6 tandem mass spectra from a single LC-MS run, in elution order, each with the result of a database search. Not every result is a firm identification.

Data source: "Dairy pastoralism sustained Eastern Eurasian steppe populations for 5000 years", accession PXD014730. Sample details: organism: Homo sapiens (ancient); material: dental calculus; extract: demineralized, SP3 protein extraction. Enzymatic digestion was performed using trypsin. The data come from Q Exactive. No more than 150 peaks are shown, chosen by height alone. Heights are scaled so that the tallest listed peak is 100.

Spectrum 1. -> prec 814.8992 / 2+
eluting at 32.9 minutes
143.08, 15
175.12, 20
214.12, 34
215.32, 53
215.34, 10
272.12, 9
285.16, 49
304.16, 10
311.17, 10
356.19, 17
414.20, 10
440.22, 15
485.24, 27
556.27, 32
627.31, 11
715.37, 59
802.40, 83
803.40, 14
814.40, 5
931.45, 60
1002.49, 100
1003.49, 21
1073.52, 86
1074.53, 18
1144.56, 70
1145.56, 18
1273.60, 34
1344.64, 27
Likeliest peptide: INQEVNETRSGEPR (tentative, 55%) or something else (tentative, 45%)
Identified fragments:
m/z 175.12: y1
m/z 802.40: y7
m/z 931.45: y8
m/z 1144.56: y10
m/z 1273.60: y11
m/z 356.19: b3
m/z 485.24: b4
m/z 440.22: y4-H2O
m/z 803.40: y7 13C
m/z 1145.56: y10 13C

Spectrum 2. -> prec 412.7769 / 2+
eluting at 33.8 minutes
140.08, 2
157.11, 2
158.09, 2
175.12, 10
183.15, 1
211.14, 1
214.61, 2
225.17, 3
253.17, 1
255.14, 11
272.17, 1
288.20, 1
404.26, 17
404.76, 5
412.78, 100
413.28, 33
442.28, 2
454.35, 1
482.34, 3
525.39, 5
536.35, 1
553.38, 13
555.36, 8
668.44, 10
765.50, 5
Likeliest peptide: RLLVAPR (firm, 98%)
Backbone bonds with an ion: 6 of 6
Identified fragments:
m/z 175.12: y1
m/z 272.17: y2
m/z 442.28: y4
m/z 555.36: y5
m/z 668.44: y6
m/z 482.34: b4
m/z 553.38: b5
m/z 157.11: y1-H2O
m/z 158.09: y1-NH3
m/z 255.14: y2-NH3
m/z 253.17: b2-NH3
m/z 536.35: b5-NH3
m/z 454.35: a4
m/z 525.39: a5
m/z 404.26: precursor-NH3++
m/z 412.78: precursor++
m/z 404.76: precursor-NH3++ 13C
m/z 413.28: precursor++ 13C

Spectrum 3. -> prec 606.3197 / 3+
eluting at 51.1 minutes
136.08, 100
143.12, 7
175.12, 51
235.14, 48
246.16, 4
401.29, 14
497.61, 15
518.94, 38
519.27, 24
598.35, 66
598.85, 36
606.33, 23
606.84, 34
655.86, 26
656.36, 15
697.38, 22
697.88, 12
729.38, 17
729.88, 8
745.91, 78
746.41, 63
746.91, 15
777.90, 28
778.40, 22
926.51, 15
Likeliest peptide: VYPM[+15.9949]DLRPQGQDIIR (firm, 99%)
Backbone bonds with an ion: 7 of 14
Identified fragments:
m/z 175.12: y1
m/z 401.29: y3
m/z 926.51: y8
m/z 598.35: y10++
m/z 655.86: y11++
m/z 729.38: y12++
m/z 777.90: y13++
m/z 518.94: y13+++
m/z 697.38: y12-CH4SO++
m/z 745.91: y13-CH4SO++
m/z 235.14: a2
m/z 136.08: imm Y
m/z 519.27: y13+++ 13C
m/z 598.85: y10++ 13C
m/z 656.36: y11++ 13C
m/z 697.88: y12-CH4SO++ 13C
m/z 729.88: y12++ 13C
m/z 746.41: y13-CH4SO++ 13C
m/z 746.91: y13-CH4SO++ 13C2
m/z 778.40: y13++ 13C

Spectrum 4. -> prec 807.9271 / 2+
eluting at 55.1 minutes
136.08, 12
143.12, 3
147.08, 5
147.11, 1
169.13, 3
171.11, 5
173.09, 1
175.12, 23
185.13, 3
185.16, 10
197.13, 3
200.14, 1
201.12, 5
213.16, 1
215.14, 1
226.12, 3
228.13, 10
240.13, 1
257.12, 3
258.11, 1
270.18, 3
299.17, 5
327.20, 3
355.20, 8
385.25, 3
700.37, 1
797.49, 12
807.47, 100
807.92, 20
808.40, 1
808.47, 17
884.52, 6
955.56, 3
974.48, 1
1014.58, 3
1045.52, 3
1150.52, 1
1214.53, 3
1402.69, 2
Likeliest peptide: not identified

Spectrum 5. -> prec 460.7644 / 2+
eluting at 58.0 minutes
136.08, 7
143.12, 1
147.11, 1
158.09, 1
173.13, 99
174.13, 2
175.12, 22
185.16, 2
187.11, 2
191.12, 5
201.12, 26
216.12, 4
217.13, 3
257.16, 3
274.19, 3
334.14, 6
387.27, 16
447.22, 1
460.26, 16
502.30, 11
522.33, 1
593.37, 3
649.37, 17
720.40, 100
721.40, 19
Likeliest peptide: TVAFDIVR (good, 95%)
Backbone bonds with an ion: 6 of 7
Identified fragments:
m/z 175.12: y1
m/z 274.19: y2
m/z 387.27: y3
m/z 502.30: y4
m/z 649.37: y5
m/z 720.40: y6
m/z 201.12: b2
m/z 158.09: y1-NH3
m/z 257.16: y2-NH3
m/z 173.13: a2
m/z 334.14: internal AFD
m/z 447.22: internal AFDI
m/z 174.13: a2 13C
m/z 721.40: y6 13C

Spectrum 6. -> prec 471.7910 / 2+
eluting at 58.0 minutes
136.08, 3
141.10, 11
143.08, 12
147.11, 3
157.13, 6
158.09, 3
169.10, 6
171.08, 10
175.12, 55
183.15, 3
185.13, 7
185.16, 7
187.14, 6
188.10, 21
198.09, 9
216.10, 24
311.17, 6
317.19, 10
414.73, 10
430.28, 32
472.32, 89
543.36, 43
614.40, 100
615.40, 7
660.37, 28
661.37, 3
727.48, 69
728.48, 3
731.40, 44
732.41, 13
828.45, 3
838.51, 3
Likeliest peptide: NTLALLAAR (good, 95%)
Backbone bonds with an ion: 6 of 8
Identified fragments:
m/z 175.12: y1
m/z 317.19: y3
m/z 430.28: y4
m/z 543.36: y5
m/z 614.40: y6
m/z 727.48: y7
m/z 216.10: b2
m/z 158.09: y1-NH3
m/z 198.09: b2-H2O
m/z 311.17: b3-H2O
m/z 188.10: a2
m/z 143.08: internal AA
m/z 157.13: internal LA-CO
m/z 185.13: internal LA
m/z 615.40: y6 13C
m/z 728.48: y7 13C